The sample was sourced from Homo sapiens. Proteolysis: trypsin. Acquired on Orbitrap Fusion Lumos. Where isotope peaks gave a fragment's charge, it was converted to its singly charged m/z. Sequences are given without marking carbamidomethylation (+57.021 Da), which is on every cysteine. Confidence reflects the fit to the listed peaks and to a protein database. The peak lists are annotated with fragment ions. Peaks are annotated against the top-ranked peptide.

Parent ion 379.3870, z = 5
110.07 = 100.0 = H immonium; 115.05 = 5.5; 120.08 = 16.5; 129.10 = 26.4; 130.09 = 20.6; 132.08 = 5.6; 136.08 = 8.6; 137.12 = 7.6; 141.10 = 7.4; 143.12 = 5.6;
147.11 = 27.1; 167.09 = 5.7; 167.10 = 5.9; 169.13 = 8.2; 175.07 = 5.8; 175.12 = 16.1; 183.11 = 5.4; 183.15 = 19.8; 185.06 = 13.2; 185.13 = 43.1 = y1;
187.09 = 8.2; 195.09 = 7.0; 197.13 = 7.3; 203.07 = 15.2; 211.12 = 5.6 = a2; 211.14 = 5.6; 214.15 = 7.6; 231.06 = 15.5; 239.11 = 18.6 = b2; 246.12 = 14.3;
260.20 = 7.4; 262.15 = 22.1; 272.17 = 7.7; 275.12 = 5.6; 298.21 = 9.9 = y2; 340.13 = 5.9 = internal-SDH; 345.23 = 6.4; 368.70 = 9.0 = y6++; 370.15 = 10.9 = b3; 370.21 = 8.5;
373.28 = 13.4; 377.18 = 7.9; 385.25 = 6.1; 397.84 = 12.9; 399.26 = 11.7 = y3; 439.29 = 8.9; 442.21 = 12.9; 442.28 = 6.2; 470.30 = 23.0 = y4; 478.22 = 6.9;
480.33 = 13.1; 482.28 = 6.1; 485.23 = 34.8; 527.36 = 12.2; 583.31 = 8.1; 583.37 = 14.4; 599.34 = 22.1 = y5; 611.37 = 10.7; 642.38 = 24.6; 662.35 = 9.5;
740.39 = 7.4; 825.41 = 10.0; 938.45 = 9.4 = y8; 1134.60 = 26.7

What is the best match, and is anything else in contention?
THMTHHPISDHEATLR(+10.01)
Match confidence: 99%
Competing matches: -

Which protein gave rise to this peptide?
HLA class I histocompatibility antigen, A alpha chain (HLA-A, P04439), residues 211 to 226; the same sequence is also encoded elsewhere (other genes: 1).

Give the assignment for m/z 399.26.
Identity of m/z 399.26: y3 - the last 3 residues (TLR), charge 1+.

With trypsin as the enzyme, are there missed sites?
There are none.